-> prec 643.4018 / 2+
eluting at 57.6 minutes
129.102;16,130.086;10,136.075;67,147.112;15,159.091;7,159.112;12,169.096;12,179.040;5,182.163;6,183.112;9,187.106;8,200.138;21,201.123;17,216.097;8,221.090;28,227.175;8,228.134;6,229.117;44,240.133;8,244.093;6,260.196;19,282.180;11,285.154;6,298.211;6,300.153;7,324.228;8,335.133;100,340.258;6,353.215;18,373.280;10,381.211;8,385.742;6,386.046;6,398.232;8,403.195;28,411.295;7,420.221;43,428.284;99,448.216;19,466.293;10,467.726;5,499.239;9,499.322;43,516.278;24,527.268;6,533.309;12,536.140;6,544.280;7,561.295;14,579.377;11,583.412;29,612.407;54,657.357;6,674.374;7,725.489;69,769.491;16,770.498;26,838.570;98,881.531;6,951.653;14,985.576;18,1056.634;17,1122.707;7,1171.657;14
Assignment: YGNILLLAPALK (very likely, 90%)
Calculated mass: 1284.7806 Da
Matched intensity: 66%
Bonds covered: 10 of 11
Source protein: Nuclear hormone receptor family member nhr-49 (nhr-49, O45666)
Location: 379-390
Fragment annotation: y1-H2O 129.102, y1-NH3 130.086, immonium Y 136.075, y1 147.112, internal-AP 169.096, internal-NI-CO 200.138, b2 221.090, internal-IL 227.175, internal-NI 228.134, internal-APA 240.133, y2 260.196, internal-LAP 282.180, internal-GNI 285.154, internal-LLA 298.211, b3 335.133, internal-ILL 340.258, internal-LAPA 353.215, internal-LLLA 411.295, a4 420.221, y4 428.284, b4 448.216, y5 499.322, b5 561.295, y6 612.407, b6-NH3 657.357, y7 725.489, y8 838.570, y9 951.653, y11 1122.707

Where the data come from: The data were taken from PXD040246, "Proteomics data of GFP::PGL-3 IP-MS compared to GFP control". Organism: Caenorhabditis elegans. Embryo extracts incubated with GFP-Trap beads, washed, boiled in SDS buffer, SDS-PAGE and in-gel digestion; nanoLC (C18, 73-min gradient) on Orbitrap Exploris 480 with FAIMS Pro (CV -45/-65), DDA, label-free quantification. Digestion was done with trypsin. The peptide ions were fragmented by HCD; the mass spectrometer was Orbitrap Exploris 480.